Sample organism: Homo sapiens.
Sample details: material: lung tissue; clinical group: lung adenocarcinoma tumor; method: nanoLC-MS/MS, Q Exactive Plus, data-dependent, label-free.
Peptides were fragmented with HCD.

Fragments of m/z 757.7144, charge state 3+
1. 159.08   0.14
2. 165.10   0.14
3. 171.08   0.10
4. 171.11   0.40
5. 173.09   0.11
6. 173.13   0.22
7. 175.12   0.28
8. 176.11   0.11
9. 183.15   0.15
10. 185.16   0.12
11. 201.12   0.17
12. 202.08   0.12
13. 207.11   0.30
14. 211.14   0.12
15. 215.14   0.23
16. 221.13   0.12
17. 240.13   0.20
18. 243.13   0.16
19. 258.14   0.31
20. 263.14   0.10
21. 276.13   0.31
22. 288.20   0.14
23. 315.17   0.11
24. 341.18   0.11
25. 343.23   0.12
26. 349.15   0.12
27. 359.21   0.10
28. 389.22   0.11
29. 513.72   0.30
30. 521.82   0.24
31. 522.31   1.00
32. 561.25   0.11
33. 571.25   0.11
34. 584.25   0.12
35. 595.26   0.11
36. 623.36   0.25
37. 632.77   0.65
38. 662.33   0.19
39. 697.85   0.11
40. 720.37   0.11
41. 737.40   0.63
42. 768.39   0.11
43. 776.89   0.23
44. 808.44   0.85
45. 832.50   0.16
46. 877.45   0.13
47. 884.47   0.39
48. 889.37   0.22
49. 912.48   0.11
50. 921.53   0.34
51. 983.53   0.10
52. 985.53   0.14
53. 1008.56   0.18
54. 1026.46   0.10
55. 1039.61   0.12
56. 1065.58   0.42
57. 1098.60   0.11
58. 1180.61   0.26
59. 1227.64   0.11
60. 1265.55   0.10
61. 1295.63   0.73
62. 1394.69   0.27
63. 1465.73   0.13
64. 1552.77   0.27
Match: GLSFNSISAVDN[+0.9840]GSLANTPHLR (99%)
Modified residues: deamidation on N12
Backbone bonds with an ion: 16 of 21
Source protein: Decorin (DCN, P07585)
Taxon: Homo sapiens
Residues whose order the peaks leave open: G1-L2, F4-I7, P19-H20
Peak labels:
* 159.08 = internal SA
* 171.11 = b2
* 173.13 = internal LS-CO
* 175.12 = y1
* 201.12 = internal LS
* 202.08 = internal NS
* 240.13 = b3-H2O
* 258.14 = b3
* 288.20 = y2
* 315.17 = internal NSI
* 349.15 = internal SFN
* 522.31 = y4
* 623.36 = y5
* 697.85 = y13++
* 720.37 = y6-NH3
* 737.40 = y6
* 776.89 = y15++
* 808.44 = y7
* 921.53 = y8
* 1008.56 = y9
* 1065.58 = y10
* 1180.61 = y11
* 1295.63 = y12
* 1394.69 = y13
* 1465.73 = y14
* 1552.77 = y15